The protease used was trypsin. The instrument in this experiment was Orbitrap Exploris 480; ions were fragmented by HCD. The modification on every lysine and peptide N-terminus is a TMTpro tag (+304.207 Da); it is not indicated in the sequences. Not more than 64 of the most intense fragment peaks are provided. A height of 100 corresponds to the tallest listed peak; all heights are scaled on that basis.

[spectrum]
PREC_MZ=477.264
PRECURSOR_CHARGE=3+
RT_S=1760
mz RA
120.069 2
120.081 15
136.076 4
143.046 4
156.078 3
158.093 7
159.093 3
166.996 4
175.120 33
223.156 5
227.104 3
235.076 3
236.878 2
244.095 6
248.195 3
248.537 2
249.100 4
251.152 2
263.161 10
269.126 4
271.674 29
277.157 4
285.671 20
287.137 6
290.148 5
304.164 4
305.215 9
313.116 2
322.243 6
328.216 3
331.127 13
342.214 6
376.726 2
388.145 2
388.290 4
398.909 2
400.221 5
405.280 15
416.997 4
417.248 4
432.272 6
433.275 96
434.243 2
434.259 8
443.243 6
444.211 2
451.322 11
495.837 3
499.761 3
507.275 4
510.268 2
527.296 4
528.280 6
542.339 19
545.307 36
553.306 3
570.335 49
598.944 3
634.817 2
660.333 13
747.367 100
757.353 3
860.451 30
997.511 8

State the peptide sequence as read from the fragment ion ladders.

With m/z 477.264 and charge 3+, the precursor has a neutral mass of 1428.770 Da.

y fragments, read from the C-terminus, starting with one water and one proton (19.018):
y1 175.120: +156.102 = R
y2 304.164: +129.044 = E
y3 417.248: +113.084 = L/I
y4 545.307: +128.059 = Q
y5 660.333: +115.026 = D
y6 747.367: +87.034 = S
y7 860.451: +113.084 = L/I
y8 997.511: +137.060 = H
Delta (MH+ - last y): 432.27 = Q with the terminal +304.21

b-ion ladder, read starting at the N-terminus, from a single proton (1.007):
b1 433.275: +432.268 = Q with the terminal +304.21
b2 570.335: +137.060 = H

The matched peptide is QHISDQLER, calculated mass 1428.765 Da. These steps cannot tell L from I.

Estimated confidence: confident
Peak annotations: y1-NH3 at 158.093, y1 at 175.120, internal-HI-CO at 223.156, internal-DQ at 244.095, internal-HI at 251.152, b2-NH3++ at 277.157, b2++ at 285.671, y2-NH3 at 287.137, y2 at 304.164, intact tag at 305.215, internal-SDQ-H2O at 313.116, internal-SDQ at 331.127, b3++ at 342.214, b4-H2O++ at 376.726, y3-NH3 at 400.221, a1 at 405.280, y3 at 417.248, b1 at 433.275, b5-H2O++ at 434.243, b5++ at 443.243, internal-ISDQ at 444.211, b6++ at 507.275, y4-H2O at 527.296, y4-NH3 at 528.280, a2 at 542.339, y4 at 545.307, b2-NH3 at 553.306, b2 at 570.335, y5 at 660.333, y6 at 747.367, y7 at 860.451, y8 at 997.511